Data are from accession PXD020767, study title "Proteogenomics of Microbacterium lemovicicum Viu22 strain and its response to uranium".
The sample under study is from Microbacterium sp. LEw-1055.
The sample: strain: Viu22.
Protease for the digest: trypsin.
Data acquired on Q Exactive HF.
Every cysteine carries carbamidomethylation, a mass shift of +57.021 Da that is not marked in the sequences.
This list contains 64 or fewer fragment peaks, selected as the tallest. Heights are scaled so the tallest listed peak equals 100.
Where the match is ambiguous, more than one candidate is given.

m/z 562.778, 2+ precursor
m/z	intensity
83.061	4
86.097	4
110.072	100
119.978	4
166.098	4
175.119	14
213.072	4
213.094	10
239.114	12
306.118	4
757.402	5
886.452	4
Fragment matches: 175.119 is y1+, 757.402 is y6+, 886.452 is y7+, 239.114 is b2+, 213.094 is b4++, 86.097 is Imm-L/I, 110.072 is Imm-H
Putative IDs:
1. HTEGPEWLR | 99%
Chemical formula: C50H73N15O15
Calculated monoisotopic mass: 1123.5411 Da
Backbone bonds with an ion: 4 of 8
Order not shown by the fragments: H1-T2, P5-L8